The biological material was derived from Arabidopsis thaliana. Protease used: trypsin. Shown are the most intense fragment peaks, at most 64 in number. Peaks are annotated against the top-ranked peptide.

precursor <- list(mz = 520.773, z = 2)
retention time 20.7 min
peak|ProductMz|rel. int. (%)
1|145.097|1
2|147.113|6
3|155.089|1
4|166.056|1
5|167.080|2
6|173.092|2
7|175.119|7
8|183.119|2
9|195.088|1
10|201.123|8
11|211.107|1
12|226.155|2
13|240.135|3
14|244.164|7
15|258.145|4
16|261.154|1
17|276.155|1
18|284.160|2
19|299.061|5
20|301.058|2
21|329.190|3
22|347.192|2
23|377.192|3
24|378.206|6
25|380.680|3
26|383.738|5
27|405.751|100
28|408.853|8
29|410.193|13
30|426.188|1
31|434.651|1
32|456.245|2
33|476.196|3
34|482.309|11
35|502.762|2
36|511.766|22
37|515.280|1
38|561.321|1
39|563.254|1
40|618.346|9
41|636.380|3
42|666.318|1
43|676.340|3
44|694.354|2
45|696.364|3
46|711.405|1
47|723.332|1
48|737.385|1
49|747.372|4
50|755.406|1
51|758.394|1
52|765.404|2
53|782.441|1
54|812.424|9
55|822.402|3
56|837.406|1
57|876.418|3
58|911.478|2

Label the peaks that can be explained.
y1 +K: 147.11
y2 +E: 276.16
y3 +A: 347.19
y5 +TL: 561.32
y6 +G: 618.35
y7 +H: 755.41
y7^2: 378.21
y8 +G: 812.42
y9^2 +V: 456.25
b7: 694.35
y7-18: 737.39
b2-18: 211.11
b6-18: 563.25
b7-18: 676.34
b8-18: 747.37
b9-18: 876.42
a2: 201.12
a3: 258.15
precursor-18^2: 511.77

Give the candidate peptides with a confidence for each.
1. EVGHGTLAEK | 0.99

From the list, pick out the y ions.
y1, y2, y3, y5, y6, y7, y8 and y9.

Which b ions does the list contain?
b7.

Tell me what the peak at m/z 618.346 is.
The ion y6 accounts for m/z 618.346: the last 6 residues (GTLAEK), charge 1+.